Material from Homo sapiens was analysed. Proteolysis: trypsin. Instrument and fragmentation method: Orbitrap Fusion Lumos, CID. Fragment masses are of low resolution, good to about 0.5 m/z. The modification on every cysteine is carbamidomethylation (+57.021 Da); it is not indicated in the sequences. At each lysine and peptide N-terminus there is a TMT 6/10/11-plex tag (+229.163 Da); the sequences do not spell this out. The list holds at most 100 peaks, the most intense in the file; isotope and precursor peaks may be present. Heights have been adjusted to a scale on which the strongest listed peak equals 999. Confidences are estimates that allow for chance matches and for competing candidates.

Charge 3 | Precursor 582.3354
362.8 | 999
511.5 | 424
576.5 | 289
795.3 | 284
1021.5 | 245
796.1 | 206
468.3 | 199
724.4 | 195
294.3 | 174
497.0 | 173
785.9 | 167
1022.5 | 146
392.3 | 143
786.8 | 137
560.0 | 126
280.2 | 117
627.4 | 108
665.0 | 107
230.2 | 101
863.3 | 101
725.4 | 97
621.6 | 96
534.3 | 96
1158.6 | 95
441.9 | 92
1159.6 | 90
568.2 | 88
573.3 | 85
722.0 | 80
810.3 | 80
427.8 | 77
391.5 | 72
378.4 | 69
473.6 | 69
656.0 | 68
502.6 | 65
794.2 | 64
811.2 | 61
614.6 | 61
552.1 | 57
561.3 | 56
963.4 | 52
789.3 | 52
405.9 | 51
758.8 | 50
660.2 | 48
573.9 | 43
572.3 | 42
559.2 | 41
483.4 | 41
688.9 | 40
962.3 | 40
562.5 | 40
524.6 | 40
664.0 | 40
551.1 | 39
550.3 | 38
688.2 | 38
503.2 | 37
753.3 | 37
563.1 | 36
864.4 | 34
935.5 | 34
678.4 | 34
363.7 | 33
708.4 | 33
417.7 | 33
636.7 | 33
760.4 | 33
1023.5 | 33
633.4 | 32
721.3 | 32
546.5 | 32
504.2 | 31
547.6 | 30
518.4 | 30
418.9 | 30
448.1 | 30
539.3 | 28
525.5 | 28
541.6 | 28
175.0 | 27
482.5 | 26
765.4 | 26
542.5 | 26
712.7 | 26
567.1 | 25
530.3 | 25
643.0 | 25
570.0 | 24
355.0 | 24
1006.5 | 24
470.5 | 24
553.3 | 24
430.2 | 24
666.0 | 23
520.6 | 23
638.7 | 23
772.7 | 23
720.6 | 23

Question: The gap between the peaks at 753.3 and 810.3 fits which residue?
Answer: The step is 57.0; glycine (G) has residue mass 57.0 and matches it.

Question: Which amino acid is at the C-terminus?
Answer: K, that is, lysine.

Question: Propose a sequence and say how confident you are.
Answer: GPSGPQGPGGPPGPK
Reliability: 0.99

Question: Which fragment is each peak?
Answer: y5²⁺ = 362.8; y8²⁺ = 468.3; y9²⁺ = 497.0; b10²⁺ = 511.5; y3 = 530.3; b11²⁺ = 560.0; prec-H2O³⁺ = 576.5; y4 = 627.4; y5 = 724.4; y5 isotope = 725.4; b6 = 753.3; b7 = 810.3; y8 = 935.5; b10 = 1021.5; b10 isotope = 1022.5